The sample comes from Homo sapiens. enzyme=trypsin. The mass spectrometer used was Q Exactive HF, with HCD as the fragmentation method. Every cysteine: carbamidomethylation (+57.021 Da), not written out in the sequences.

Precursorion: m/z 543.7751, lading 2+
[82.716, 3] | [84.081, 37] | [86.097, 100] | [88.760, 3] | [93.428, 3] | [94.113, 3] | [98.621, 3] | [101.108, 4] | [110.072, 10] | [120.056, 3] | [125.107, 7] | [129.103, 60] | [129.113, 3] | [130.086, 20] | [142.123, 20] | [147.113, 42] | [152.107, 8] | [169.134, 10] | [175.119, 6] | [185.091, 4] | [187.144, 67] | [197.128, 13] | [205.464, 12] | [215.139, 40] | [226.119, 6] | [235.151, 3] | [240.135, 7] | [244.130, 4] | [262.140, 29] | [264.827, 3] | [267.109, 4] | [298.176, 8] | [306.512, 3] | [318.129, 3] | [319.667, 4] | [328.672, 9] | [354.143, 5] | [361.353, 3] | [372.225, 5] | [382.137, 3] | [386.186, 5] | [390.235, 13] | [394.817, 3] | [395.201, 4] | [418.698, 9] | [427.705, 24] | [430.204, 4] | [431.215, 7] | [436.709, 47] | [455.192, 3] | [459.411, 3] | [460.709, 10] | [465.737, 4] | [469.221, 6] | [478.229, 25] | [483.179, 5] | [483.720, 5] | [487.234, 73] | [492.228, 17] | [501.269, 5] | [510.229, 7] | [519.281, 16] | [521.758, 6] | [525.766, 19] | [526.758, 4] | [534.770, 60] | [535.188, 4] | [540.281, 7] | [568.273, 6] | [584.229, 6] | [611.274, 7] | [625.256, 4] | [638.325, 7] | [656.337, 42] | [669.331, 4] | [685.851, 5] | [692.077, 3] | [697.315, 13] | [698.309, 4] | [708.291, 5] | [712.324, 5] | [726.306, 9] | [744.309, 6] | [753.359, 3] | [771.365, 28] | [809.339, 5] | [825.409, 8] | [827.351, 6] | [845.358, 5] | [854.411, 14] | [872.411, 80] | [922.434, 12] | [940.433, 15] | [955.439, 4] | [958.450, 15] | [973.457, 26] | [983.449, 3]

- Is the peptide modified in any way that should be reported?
  No, there is none to report.

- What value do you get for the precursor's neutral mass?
  The expression (m/z − 1.00728) × 2 evaluates to 1085.536 Da.

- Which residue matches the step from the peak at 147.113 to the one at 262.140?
  The match is aspartate (D): gap 115.027, residue mass 115.027.

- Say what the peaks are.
  86.097 is immonium L/I; 872.411 is y7; 487.234 is y8(2+); 187.144 is a2; 129.103 is y1-H2O; 534.770 is precursor-H2O(2+); 436.709 is y7(2+); 147.113 is y1; 656.337 is y5; 215.139 is b2; 84.081 is immonium K-NH3; 262.140 is y2; 771.365 is y6; 973.457 is y8; 478.229 is y8-H2O(2+); 427.705 is y7-H2O(2+); 130.086 is y1-NH3; 519.281 is y4; 940.433 is b8; 697.315 is b6; 197.128 is b2-H2O; 390.235 is y3; 922.434 is b8-H2O; 110.072 is immonium H; 328.672 is y5(2+); 298.176 is b3-H2O; 825.409 is b7; 510.229 is DHEK internal; 540.281 is a5; 431.215 is b4; 638.325 is y5-H2O; 568.273 is b5; 501.269 is y4-H2O; 354.143 is TDH internal; 372.225 is y3-H2O; 386.186 is y6(2+); 319.667 is y5-H2O(2+); 395.201 is HEK internal; 101.108 is immonium K; 244.130 is y2-H2O; 267.109 is HE internal; 955.439 is y8-H2O; 753.359 is y6-H2O; 382.137 is DHE internal; 455.192 is TTDH internal; 318.129 is TTD internal

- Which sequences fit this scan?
  1. LTTDHEKDK (prob. 0.99)

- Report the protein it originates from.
  DNA polymerase alpha catalytic subunit (POLA1, P09884), residues 1408 to 1416.

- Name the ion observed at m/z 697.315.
  Peak at m/z 697.315, assigned b6: the first 6 residues (LTTDHE), charge 1+.

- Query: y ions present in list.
  y1, y2, y3, y4, y5, y6, y7 and y8.